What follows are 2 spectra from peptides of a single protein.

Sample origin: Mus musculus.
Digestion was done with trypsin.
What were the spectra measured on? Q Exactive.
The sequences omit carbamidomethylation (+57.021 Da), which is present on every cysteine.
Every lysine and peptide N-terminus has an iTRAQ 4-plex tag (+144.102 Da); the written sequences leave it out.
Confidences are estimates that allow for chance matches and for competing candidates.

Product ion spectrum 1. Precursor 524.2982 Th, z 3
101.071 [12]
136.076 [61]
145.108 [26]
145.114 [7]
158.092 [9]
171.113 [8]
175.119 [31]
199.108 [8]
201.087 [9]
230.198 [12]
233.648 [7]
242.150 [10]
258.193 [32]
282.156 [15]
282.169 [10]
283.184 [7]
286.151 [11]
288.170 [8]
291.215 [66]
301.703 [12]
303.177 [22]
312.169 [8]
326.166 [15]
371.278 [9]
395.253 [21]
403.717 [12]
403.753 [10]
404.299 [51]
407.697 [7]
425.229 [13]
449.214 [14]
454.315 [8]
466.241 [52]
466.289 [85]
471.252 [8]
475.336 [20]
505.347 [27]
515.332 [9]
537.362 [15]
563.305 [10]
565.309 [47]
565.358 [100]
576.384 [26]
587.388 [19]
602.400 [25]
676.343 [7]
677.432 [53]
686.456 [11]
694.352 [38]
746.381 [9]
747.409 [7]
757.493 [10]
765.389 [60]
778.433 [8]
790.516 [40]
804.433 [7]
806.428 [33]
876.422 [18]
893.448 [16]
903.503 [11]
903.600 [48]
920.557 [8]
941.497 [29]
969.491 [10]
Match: HIAVLQAEVYGAR
Est. probability: 0.99
Alternative assignments: none found
Peak labels: 101.071 = imm. Q; 136.076 = imm. Y; 145.108 = intact tag; 158.092 = y1-NH3; 171.113 = internal AV; 175.119 = y1; 201.087 = internal AE; 233.648 = b3(2+); 242.150 = internal LQ; 282.169 = b1; 283.184 = b4(2+); 286.151 = y3-NH3; 303.177 = y3; 395.253 = b2; 403.753 = b6(2+); 449.214 = y4-NH3; 466.241 = y4; 466.289 = b3; 537.362 = a4; 565.309 = y5; 565.358 = b4; 676.343 = y6-H2O; 694.352 = y6; 765.389 = y7; 876.422 = y8-NH3; 893.448 = y8

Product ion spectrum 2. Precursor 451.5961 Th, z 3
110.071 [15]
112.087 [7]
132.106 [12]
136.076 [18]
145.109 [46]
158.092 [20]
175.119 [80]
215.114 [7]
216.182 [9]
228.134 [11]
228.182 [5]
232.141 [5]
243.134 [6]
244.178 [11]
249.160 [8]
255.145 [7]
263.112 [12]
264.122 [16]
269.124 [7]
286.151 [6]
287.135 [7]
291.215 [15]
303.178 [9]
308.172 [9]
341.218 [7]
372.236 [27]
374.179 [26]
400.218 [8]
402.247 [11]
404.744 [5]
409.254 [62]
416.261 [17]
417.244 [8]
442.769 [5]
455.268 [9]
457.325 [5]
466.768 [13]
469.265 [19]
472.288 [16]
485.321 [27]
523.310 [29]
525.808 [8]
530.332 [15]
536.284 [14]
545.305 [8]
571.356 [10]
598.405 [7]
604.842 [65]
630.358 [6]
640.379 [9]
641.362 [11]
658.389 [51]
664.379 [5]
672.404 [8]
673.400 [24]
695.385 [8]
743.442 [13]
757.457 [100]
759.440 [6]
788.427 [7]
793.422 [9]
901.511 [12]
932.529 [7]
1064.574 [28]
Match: YLDKELAGR
Est. probability: 0.99
Alternative assignments: none found
Peak labels: 112.087 = imm. R-NH3; 136.076 = imm. Y; 145.109 = intact tag; 158.092 = y1-NH3; 175.119 = y1; 215.114 = y2-NH3; 232.141 = y2; 286.151 = y3-NH3; 303.178 = y3; 308.172 = b1; 404.744 = b4(2+); 409.254 = y6(2+); 416.261 = y4; 466.768 = y7(2+); 469.265 = b5(2+); 523.310 = y8(2+); 525.808 = b6(2+); 536.284 = b3; 545.305 = y5; 630.358 = internal LDKE; 932.529 = y7

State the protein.
Golgi-associated PDZ and coiled-coil motif-containing protein (Gopc, Q8BH60).

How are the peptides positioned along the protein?
HIAVLQAEVYGAR (193-205), YLDKELAGR (210-218).

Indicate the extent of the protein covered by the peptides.
22 of its 463 residues (5%).